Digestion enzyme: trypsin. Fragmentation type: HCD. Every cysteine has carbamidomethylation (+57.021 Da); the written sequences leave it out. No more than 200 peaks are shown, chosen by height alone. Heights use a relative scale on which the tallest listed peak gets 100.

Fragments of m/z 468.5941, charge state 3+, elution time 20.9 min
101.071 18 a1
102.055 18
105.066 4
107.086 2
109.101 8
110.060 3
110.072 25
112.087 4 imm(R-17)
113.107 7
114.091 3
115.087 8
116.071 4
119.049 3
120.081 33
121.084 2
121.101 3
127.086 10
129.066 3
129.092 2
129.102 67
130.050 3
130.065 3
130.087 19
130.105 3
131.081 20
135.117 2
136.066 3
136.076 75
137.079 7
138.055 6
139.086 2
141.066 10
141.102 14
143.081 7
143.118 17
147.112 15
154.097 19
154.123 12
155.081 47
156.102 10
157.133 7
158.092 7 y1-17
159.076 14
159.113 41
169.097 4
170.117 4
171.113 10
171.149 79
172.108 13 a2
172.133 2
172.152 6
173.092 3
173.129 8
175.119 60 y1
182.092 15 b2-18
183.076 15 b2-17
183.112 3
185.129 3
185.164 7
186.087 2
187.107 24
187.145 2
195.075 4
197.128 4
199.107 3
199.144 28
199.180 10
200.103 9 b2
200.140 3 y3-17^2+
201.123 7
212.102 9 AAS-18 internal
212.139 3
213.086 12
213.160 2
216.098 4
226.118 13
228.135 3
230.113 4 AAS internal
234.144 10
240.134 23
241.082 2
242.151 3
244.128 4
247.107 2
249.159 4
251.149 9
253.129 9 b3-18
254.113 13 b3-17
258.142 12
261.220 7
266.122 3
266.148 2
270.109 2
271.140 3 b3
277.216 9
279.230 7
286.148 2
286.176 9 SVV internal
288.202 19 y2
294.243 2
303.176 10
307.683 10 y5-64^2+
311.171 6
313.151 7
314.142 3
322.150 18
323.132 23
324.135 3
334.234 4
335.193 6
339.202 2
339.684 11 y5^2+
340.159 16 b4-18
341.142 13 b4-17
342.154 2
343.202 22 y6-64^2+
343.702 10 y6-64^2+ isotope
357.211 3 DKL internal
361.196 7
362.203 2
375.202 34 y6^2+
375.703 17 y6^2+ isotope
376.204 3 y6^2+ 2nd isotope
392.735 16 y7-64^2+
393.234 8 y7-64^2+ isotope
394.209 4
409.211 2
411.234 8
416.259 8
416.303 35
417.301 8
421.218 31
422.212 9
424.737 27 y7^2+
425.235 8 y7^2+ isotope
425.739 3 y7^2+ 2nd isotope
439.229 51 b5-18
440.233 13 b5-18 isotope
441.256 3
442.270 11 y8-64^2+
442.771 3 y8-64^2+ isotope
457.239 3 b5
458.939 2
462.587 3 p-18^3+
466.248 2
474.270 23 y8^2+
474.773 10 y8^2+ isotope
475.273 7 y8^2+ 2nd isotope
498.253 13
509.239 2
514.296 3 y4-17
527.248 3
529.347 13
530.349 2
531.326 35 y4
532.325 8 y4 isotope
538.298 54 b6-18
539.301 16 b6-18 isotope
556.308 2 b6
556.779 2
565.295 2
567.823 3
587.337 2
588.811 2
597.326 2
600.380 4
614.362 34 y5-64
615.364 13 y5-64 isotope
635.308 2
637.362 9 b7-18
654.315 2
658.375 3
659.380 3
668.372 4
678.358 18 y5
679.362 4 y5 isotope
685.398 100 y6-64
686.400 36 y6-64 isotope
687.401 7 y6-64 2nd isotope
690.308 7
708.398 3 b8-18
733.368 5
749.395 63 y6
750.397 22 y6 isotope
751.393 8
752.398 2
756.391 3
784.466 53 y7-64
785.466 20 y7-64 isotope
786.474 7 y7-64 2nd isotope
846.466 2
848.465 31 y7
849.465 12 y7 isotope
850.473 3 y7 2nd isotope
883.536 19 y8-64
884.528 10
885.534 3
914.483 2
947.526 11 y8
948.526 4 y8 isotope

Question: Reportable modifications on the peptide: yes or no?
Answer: Yes. Modification list: oxidation on M9.

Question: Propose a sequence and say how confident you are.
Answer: QAASVVVAM[Oxidation]DKLR
How sure: 0.99

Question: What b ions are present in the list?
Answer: b2, b3, b5 and b6.